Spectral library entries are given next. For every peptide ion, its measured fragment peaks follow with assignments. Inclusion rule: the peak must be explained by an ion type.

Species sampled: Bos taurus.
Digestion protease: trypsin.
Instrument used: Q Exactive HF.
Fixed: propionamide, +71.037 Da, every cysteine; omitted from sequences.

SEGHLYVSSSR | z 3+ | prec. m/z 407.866
86.097(0.30) <immonium L/I>
110.071(0.17) <immonium H>
136.076(0.27) <immonium Y>
167.094(0.06) <int GH-CO>
175.119(0.15) <y_1>
189.087(0.37) <a_2>
195.088(0.38) <int GH>
217.081(0.15) <b_2>
262.149(0.10) <y_2>
308.171(0.13) <int GHL>
349.182(0.25) <y_3>
411.160(0.12) <b_4>
436.216(1.00) <y_4>
503.257(0.19) <y_9++>
506.240(0.08) <b_5-H2O>
524.244(0.15) <b_5>
535.283(0.29) <y_5>
659.309(0.10) <a_6>
687.308(0.26) <b_6>
698.345(0.28) <y_6>
811.429(0.26) <y_7>
How sure: 99%

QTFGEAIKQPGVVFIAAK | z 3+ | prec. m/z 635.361
147.113(0.21) <y_1>
212.101(0.14) <b_2-H2O>
213.086(0.13) <b_2-NH3>
218.150(0.14) <y_2>
230.113(0.21) <b_2>
254.150(0.13) <int PGV>
258.109(0.15) <int GEA>
289.186(0.21) <y_3>
334.136(0.10) <int FGE>
402.272(0.15) <y_4>
417.179(0.10) <b_4-NH3>
451.278(0.29) <y_9++>
493.256(0.16) <b_9-H2O++>
546.217(0.12) <b_5-NH3>
549.337(0.29) <y_5>
579.353(0.09) <y_11++>
616.276(0.21) <b_6-H2O>
617.260(0.21) <b_6-NH3>
648.405(0.20) <y_6>
729.353(0.24) <b_7-H2O>
764.441(0.08) <y_15++>
804.495(0.14) <y_8>
837.984(0.13) <y_16++>
857.460(0.10) <b_8-H2O>
901.551(1.00) <y_9>
986.487(0.11) <b_9-NH3>
1029.598(0.12) <y_10>
How sure: 99%